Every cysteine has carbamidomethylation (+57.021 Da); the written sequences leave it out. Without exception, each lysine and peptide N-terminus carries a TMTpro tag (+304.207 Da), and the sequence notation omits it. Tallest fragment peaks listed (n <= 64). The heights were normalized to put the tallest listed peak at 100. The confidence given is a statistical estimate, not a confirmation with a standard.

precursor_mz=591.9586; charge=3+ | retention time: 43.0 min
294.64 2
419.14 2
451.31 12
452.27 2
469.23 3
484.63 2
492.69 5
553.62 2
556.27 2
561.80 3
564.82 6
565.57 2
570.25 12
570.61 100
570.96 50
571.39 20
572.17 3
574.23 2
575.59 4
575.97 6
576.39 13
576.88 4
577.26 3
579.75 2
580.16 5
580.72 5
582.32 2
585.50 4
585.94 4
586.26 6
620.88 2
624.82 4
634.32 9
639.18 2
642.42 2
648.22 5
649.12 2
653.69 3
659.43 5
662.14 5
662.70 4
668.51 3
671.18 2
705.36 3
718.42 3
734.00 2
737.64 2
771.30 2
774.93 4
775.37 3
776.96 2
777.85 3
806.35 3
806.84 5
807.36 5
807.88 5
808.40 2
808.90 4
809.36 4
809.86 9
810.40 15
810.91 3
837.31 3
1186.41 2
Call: ECNEMM[Oxidation]AHK (confidence 55%); else ECNEM[Oxidation]MAHK (confidence 40%)
The peaks do not settle the modification site.
Fragment annotation (top candidate): y1 = 451.31 | y3 = 659.43 | y4 = 806.35 | y5(2+) = 469.23 | b4 = 837.31 | b7 = 1186.41 | y2-H2O = 570.61 | y3-NH3 = 642.42 | b2-H2O = 576.39 | y1 M+1 = 452.27

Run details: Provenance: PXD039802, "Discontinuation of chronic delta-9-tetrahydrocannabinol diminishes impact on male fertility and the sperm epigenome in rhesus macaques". Sample source (organism): Macaca mulatta. Conditions of this sample: run type: fraction series; material: seminal fluid; mixed conditions: pre-THC, moderate THC, heavy THC and post-discontinuation samples plus pooled reference. For digestion, trypsin was used. Instrument of acquisition: Orbitrap Fusion. The fragment scans are low resolution (about ±0.5 m/z).